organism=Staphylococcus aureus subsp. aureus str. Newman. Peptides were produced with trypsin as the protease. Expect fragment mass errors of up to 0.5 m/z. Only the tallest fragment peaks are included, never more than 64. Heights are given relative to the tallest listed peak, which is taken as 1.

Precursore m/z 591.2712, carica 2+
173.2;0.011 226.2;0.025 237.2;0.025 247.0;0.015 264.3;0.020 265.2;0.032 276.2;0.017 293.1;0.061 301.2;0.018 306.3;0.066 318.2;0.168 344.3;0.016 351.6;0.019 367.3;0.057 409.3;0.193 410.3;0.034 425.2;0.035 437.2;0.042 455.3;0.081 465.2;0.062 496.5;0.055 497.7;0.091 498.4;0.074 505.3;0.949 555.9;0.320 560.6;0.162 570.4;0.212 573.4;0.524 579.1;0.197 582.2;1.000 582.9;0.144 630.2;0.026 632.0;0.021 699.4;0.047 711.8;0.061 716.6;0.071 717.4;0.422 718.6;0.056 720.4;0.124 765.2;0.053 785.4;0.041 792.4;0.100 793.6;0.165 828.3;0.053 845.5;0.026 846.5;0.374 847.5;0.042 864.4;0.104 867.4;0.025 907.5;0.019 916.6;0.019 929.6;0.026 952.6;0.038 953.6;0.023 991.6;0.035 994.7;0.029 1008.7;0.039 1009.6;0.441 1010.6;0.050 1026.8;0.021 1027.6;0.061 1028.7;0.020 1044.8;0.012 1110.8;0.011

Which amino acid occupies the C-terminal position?
That is lysine (K).

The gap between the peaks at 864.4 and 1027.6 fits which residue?
Gap of 163.2 observed, consistent with residue mass 163.1 for tyrosine (Y).

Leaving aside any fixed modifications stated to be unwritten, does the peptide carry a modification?
Yes. Modification entry: a heavy SILAC label on K9.

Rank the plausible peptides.
ATYEFDHYK(+8) - very high, 99%

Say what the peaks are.
582.2: parent-H2O^2+, 505.3: y7^2+, 1009.6: y7, 717.4: y5, 846.5: y6, 555.9: y8^2+, 570.4: y4, 318.2: y2 or b3-H2O, 864.4: b7, 455.3: y3, 465.2: b4, 1027.6: b8, 718.6: y5 iso1, 1010.6: y7 iso1, 847.5: y6 iso1, 991.6: y7-H2O, 1028.7: b8 iso1, 173.2: b2

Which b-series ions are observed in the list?
b2, b4, b7 and b8.

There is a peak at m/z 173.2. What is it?
The annotation at m/z 173.2 is b2, which stands for the first 2 residues (AT), charge 1+.